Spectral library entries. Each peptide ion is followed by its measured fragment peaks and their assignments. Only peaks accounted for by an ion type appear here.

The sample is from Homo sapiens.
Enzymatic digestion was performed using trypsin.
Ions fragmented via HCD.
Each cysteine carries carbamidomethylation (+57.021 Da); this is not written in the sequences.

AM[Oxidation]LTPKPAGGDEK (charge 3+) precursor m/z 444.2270
<pre>
129.1021 : 999 <y1-H2O>
673.3140 : 678 <y7>
258.1442 : 353 <y2-H2O>
219.0795 : 334 <b2>
155.0813 : 256 <b2-CH4SO>
276.1538 : 241 <y2>
147.1123 : 236 <y1>
449.7350 : 217 <y9^2>
398.1667 : 183 <PAGGD internal>
500.2569 : 167 <y10^2>
898.4601 : 149 <y9>
547.7933 : 145 <y11-H2O^2>
505.2268 : 142 <y5>
337.1579 : 142 <y7^2>
576.2620 : 103 <y6>
130.0862 : 102 <y1-NH3>
369.2129 : 83 <b4-CH4SO>
423.2274 : 71 <parent-CH4SO^3 isotope>
422.8943 : 61 <parent-CH4SO^3>
268.1645 : 37 <b3-CH4SO>
332.1640 : 34 <b3>
401.2056 : 33 <y8^2>
327.2025 : 32 <TPK internal>
</pre>
Match probability: 99%

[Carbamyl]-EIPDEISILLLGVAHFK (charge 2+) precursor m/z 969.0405
<pre>
342.1297 : 999 <PDE internal>
1197.7357 : 965 <y11>
997.6152 : 751 <y9>
173.0558 : 739 <b1>
658.3694 : 680 <y6>
1651.9415 : 669 <y15>
455.2121 : 628 <IPDE internal>
826.9736 : 584 <y15^2 isotope>
884.5364 : 490 <y8>
826.4718 : 389 <y15^2>
771.4524 : 388 <y7>
1310.8218 : 250 <y12>
1110.7129 : 246 <y10>
431.2362 : 227 <y3>
502.2793 : 223 <y4>
1554.8953 : 139 <y14>
145.0613 : 114 <a1>
601.3432 : 112 <y5>
213.0856 : 112 <PD internal>
147.1129 : 109 <y1>
542.2487 : 99 <PDEIS internal>
326.1717 : 95 <IPD internal>
286.1403 : 94 <b2>
258.1450 : 86 <a2>
883.0151 : 85 <y16^2>
294.1812 : 77 <y2>
201.1228 : 67 <IS internal>
</pre>
Match probability: 99%